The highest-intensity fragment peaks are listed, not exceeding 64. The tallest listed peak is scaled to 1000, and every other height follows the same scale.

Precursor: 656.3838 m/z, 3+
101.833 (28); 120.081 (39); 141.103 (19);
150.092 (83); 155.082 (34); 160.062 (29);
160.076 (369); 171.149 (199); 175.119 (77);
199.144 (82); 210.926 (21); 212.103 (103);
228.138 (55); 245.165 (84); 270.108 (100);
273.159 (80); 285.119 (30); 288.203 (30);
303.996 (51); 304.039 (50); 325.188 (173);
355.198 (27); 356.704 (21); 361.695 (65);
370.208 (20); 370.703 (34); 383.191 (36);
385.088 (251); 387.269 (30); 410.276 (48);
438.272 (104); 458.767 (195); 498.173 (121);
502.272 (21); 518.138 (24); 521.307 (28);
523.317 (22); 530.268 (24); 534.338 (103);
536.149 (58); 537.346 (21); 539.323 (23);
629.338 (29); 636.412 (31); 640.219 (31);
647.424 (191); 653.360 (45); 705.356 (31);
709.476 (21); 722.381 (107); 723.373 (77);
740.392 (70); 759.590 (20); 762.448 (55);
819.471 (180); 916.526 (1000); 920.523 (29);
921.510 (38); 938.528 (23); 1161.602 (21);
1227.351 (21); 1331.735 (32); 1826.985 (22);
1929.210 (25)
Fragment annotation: 175.119 y1 +R, 288.203 y2 +I, 387.269 y3 +V, 534.338 y4 +F, 647.424 y5 +L, 762.448 y6 +D, 819.471 y7 +G, 916.526 y8 +P, 458.767 y8(2+), 1331.735 y12, 199.144 b2 +VV, 523.317 b5 +PNL, 636.412 b6 +I, 938.528 b9 +TNS, 920.523 b9-H2O, 921.510 b9-NH3, 171.149 a2, 155.082 int(PG), 212.103 int(PN), 270.108 int(PGD), 325.188 int(PNL), 355.198 int(SLPG), 383.191 int(LPGD), 438.272 int(PNLI), 653.360 int(PNLITN), 120.081 F immonium
First choice: VVPNLITNSLPGDLFVIR - near certain, 99%
Elemental formula: C91H151N23O25
Mass error: +2.2 ppm
Bonds covered: 12 of 17
From protein: Carbonic anhydrase (icfA, A0AAI8QGW3)
Protein's organism: Helicobacter cinaedi

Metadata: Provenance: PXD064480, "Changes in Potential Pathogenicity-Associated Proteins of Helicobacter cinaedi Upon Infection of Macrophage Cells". The material is from Helicobacter cinaedi CCUG 18818 = ATCC BAA-847. Sample conditions: strain: ATCC BAA-847. Cleavage enzyme: trypsin. Mass spectrometer: Q Exactive HF.